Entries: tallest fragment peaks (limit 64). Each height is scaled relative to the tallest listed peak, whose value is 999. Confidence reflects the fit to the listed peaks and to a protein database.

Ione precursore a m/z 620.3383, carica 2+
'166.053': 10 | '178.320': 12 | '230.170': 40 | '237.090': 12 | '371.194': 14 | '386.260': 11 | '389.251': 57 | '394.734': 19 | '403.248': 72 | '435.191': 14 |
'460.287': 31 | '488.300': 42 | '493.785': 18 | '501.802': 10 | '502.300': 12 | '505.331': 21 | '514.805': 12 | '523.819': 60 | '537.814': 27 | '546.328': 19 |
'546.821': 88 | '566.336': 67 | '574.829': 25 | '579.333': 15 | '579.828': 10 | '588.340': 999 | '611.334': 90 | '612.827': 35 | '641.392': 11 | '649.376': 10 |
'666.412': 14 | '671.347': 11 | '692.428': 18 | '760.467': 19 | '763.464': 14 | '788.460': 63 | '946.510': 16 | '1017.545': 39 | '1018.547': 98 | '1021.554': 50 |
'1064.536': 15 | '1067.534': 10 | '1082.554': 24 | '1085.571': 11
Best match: FK(+229.16)SGRPTAM(+15.99), 0.99
Theoretical neutral mass: 1238.6644 Da; Mass error: -1.9 ppm; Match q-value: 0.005; Protein's organism: Homo sapiens
Peak labels:
'166.053': 10 [y1] | '178.320': 12 [none] | '230.170': 40 [whole tag] | '237.090': 12 [y2] | '371.194': 14 [y4-CH4SO] | '386.260': 11 [none] | '389.251': 57 [none] | '394.734': 19 [b5-NH3²⁺] | '403.248': 72 [b5²⁺] | '435.191': 14 [y4] |
'460.287': 31 [none] | '488.300': 42 [b2-NH3] | '493.785': 18 [b7-NH3²⁺] | '501.802': 10 [none] | '502.300': 12 [b7²⁺] | '505.331': 21 [b2] | '514.805': 12 [none] | '523.819': 60 [none] | '537.814': 27 [b8²⁺] | '546.328': 19 [none] |
'546.821': 88 [none] | '566.336': 67 [none] | '574.829': 25 [none] | '579.333': 15 [none] | '579.828': 10 [none] | '588.340': 999 [precursor-CH4SO²⁺] | '611.334': 90 [precursor-H2O²⁺] | '612.827': 35 [none] | '641.392': 11 [none] | '649.376': 10 [b4] |
'666.412': 14 [none] | '671.347': 11 [y7-CH4SO] | '692.428': 18 [none] | '760.467': 19 [none] | '763.464': 14 [none] | '788.460': 63 [b5-NH3] | '946.510': 16 [none] | '1017.545': 39 [none] | '1018.547': 98 [none] | '1021.554': 50 [none] |
'1064.536': 15 [none] | '1067.534': 10 [none] | '1082.554': 24 [none] | '1085.571': 11 [none]

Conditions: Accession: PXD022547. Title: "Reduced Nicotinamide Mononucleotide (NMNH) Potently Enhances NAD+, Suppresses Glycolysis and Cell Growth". The sample comes from Homo sapiens. The sample: material: cultured cells. Protein digestion was performed with trypsin. Setup: Orbitrap Fusion Lumos, HCD.